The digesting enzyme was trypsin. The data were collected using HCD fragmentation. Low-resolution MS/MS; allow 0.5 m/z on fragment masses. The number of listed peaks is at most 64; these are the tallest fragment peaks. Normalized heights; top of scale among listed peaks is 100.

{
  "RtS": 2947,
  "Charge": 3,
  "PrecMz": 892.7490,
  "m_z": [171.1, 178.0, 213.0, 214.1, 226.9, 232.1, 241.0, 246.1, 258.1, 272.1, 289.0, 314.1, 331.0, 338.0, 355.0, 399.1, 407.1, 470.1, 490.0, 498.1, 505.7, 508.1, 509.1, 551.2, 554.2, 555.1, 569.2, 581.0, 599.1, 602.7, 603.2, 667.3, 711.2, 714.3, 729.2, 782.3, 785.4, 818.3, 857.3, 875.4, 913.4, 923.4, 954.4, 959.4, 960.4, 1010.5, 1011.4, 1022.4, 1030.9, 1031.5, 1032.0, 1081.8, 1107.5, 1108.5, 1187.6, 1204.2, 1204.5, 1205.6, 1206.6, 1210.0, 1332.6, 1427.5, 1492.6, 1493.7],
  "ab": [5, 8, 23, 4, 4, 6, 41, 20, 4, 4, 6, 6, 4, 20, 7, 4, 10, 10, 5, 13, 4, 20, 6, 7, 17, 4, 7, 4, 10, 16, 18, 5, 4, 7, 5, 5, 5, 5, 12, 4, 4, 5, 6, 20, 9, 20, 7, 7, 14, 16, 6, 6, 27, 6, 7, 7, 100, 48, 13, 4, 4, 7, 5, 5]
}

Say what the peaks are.
241.0 is b2-NH3, 246.1 is y2, 258.1 is b2, 355.0 is b3, 498.1 is b4-NH3 or y16+++, 505.7 is y12++, 554.2 is y13++, 569.2 is y6-NH3, 599.1 is b5-NH3, 603.2 is y14++, 714.3 is y8, 782.3 is y17++, 913.4 is y11, 1010.5 is y12, 1011.4 is y12 M+1, 1031.5 is y22++, 1081.8 is y23++, 1107.5 is y13, 1108.5 is y13 M+1, 1187.6 is y14-NH3, 1204.5 is y14, 1205.6 is y14 M+1, 1210.0 is y25++, 1332.6 is y15, 1492.6 is y16, 1493.7 is y16 M+1

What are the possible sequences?
C[Carbamidomethyl]PPC[Carbamidomethyl]TPESLAAC[Carbamidomethyl]KPPPGAAAGPAGDAR, 99%